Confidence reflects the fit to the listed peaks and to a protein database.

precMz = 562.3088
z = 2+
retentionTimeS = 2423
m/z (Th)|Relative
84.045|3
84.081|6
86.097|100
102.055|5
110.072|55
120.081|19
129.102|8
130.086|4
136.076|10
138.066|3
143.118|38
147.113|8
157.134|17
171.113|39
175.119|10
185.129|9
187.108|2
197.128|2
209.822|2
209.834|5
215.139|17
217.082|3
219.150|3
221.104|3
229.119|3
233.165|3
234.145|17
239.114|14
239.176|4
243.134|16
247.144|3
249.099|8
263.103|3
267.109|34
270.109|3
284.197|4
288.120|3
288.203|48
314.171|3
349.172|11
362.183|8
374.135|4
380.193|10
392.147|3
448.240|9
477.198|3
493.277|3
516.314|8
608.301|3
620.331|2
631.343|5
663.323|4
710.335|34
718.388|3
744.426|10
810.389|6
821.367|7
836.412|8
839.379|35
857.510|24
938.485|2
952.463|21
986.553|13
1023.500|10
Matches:
1) HEIIDLDLR (very high, 99%)
PTMs: none; Elemental formula: C49H82N14O16; Share of listed intensity explained: 52%; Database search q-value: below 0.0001; Protein: 7-cyano-7-deazaguanine synthase (queC, Q0K7W8); Residues: 59-67; Protein's organism: Cupriavidus necator; Observed mass: 1122.603 Da; Order not fixed by the main ion series: L6-D7
Fragment assignments: 175.119: y(1)+, 288.203: y(2)+, 516.314: y(4)+, 631.343: y(5)+, 744.426: y(6)+, 857.510: y(7)+, 986.553: y(8)+, 267.109: b(2)+, 380.193: b(3)+, 493.277: b(4)+, 247.144: b(4)++, 608.301: b(5)+, 836.412: b(7)+, 249.099: b(2)-H2O+, 362.183: b(3)-H2O+, 239.114: a(2)+, 215.139: internal-EI-CO, 229.119: internal-ID, 243.134: internal-EI, 84.045: immonium E-H2O, 86.097: immonium L/I, 102.055: immonium E, 110.072: immonium H

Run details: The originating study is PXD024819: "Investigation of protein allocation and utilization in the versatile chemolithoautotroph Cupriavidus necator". Species sampled: Cupriavidus necator H16. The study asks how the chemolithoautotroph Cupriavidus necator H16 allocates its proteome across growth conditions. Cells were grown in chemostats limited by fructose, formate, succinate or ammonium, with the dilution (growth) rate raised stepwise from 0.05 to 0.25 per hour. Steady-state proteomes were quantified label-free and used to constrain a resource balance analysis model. Recorded for this sample: strain: H16 (DSM 428); genome: GCA_000009285.2; material: whole cells; setting: chemostat steady state; medium: minimal medium, ammonium limitation (fructose carbon source); dilution rate: 0.25 per hour. Digestion was done with trypsin. Instrument used: Q Exactive HF. Fragmentation used: HCD.